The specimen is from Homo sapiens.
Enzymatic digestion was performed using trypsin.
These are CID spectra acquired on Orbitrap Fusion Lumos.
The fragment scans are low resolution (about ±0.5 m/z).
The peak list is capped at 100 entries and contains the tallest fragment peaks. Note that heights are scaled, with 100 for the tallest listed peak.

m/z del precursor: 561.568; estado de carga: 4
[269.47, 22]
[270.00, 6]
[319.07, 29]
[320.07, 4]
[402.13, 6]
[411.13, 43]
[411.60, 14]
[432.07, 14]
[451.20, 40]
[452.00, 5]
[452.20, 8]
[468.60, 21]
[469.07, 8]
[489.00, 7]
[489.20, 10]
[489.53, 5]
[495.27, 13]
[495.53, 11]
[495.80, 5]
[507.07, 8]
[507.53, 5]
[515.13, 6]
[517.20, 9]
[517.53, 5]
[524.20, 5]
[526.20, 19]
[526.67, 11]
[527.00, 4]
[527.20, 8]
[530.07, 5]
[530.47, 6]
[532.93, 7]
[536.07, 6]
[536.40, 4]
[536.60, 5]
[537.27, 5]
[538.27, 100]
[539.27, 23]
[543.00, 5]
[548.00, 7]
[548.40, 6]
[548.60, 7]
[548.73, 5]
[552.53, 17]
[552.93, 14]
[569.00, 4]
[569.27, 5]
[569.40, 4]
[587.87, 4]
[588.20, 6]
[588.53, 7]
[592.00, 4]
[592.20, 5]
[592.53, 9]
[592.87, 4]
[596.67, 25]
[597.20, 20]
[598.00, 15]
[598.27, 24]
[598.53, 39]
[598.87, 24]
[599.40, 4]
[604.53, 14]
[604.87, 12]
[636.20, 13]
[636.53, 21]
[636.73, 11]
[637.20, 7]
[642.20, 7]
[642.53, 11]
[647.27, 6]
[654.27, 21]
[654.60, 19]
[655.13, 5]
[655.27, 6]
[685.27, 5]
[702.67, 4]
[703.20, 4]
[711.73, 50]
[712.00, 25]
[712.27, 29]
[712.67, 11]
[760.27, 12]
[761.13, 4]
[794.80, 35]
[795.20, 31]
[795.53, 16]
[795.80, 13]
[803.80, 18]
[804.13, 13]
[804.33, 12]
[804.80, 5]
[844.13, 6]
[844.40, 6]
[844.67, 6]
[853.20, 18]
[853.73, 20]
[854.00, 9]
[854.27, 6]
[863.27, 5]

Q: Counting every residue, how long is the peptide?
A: Number of residues: 15.

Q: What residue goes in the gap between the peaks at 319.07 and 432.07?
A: With a residue mass of 113.08, leucine or isoleucine (L/I) matches the gap of 113.00.

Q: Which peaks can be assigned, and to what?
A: 451.20 -> y1, 538.27 -> y2, 411.13 -> y5++, 526.20 -> y7++, 319.07 -> b3, 432.07 -> b4, 647.27 -> b6, 654.27 -> b9++, 711.73 -> b10++, 803.80 -> b12++, 853.73 -> b13++, 794.80 -> b12-H2O++, 760.27 -> b7 or b11++, 539.27 -> y2 M+1

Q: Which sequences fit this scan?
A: NGFIQSLK(tmtpro)DDPSVSK(tmtpro)
Conf.: 99%

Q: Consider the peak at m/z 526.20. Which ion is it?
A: Peak at m/z 526.20, assigned y7++: the last 7 residues (DDPSVSK), charge 2+.

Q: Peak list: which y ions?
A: y1, y2, y5 and y7.